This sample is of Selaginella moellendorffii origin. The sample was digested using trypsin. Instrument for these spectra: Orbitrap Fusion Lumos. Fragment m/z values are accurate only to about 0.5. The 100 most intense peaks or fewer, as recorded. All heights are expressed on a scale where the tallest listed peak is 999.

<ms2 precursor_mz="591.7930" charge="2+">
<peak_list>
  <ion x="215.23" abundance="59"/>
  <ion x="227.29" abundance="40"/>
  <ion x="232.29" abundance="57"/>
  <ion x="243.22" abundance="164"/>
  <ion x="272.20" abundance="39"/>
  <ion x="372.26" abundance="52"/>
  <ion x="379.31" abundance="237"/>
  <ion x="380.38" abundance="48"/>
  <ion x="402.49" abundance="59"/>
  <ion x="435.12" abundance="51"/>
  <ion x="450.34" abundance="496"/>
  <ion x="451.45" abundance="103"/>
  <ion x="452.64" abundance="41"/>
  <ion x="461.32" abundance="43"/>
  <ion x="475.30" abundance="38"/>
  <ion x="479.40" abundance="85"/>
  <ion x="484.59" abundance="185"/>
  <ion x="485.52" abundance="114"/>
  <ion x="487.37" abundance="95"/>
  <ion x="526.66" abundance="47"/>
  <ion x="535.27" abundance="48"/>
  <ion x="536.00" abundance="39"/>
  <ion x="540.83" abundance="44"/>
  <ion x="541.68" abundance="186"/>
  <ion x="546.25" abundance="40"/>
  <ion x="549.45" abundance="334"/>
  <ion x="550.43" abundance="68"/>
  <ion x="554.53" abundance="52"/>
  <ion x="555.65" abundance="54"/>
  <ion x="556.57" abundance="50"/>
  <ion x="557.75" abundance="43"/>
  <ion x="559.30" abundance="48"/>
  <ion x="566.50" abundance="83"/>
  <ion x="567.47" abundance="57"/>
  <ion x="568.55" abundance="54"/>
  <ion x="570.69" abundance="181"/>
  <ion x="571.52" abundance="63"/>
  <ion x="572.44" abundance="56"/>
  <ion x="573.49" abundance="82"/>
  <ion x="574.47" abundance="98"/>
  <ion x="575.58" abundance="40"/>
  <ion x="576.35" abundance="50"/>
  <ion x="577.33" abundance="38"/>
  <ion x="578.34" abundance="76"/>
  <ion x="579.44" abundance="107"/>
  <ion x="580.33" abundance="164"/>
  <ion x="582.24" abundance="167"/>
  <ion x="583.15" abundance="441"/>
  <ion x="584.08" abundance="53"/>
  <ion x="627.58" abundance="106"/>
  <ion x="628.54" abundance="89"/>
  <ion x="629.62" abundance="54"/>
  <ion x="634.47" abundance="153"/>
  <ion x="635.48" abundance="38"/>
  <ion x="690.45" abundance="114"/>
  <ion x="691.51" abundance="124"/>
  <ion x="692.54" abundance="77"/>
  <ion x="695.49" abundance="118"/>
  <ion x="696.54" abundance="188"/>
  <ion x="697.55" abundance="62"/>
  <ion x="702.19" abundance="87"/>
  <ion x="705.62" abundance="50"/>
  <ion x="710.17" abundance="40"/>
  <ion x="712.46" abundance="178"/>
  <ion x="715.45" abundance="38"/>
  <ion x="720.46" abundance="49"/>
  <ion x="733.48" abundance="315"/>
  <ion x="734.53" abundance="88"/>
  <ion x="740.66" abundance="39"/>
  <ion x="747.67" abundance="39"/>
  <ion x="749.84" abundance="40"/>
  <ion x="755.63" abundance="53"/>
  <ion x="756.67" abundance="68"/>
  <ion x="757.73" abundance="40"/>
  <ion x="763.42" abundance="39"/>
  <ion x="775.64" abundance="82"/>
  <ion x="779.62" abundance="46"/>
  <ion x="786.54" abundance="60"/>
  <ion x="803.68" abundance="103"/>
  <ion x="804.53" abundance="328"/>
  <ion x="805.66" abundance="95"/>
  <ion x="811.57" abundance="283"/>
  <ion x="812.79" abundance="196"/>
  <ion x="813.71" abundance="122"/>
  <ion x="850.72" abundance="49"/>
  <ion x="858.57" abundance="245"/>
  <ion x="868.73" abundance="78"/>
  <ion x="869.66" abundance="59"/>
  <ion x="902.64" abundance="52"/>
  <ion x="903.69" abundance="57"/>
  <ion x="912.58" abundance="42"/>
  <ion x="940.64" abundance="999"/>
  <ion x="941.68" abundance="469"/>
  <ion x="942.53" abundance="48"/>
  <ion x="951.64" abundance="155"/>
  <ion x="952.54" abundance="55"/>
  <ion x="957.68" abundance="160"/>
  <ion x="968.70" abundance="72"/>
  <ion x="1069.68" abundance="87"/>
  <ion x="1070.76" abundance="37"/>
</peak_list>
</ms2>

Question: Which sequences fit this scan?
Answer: IEEDFVAFGR
Posterior probability: 99%

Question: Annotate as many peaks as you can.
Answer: y2 (232.29) | b2 (243.22) | b3 (372.26) | y3 (379.31) | y3 M+1 (380.38) | y4 (450.34) | y4 M+1 (451.45) | b4 (487.37) | y5 (549.45) | y5 M+1 (550.43) | precursor-H2O++ (583.15) | b5 (634.47) | b5 M+1 (635.48) | y6 (696.54) | y6 M+1 (697.55) | b6-H2O (715.45) | b6 (733.48) | b6 M+1 (734.53) | b7-H2O (786.54) | b7 (804.53) | b7 M+1 (805.66) | y7 (811.57) | y8 (940.64) | y8 M+1 (941.68) | b8 (951.64) | b8 M+1 (952.54) | y9 (1069.68) | y9 M+1 (1070.76)

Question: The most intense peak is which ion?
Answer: For m/z 940.64, the assignment is y8: the last 8 residues (EDFVAFGR), charge 1+.